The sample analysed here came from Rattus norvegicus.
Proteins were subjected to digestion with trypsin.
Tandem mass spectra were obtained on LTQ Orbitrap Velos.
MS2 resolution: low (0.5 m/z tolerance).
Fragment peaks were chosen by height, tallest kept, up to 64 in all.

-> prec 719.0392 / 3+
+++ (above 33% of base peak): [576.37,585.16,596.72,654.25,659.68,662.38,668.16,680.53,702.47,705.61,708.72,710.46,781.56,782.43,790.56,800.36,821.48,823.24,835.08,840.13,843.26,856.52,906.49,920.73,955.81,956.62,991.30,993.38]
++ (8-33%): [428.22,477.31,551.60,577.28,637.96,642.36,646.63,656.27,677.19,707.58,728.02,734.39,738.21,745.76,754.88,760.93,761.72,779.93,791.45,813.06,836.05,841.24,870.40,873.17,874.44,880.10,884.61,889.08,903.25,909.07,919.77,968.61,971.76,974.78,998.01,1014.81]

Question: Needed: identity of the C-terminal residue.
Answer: Arginine, symbol R.

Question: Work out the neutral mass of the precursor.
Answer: A neutral mass of 2154.096 Da follows from (m/z − 1.00728) × 3.

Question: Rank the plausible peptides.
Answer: LGFTGLRAEELFSSAVC[Carbamidomethyl]AAR (confidence 0.99)

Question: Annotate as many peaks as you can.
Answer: y4 477.31, y5 576.37, y5 iso1 577.28, b12++ 668.16, y7 734.39, b14++ 754.88, b15++ 790.56, y8 821.48, b16++ 840.13, y17++ or b17++ 919.77, b18++ 955.81, y9 968.61, b19++ 991.30, y18++ 993.38

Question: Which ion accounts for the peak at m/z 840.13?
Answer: The ion b16++ accounts for m/z 840.13: the first 16 residues (LGFTGLRAEELFSSAV), charge 2+.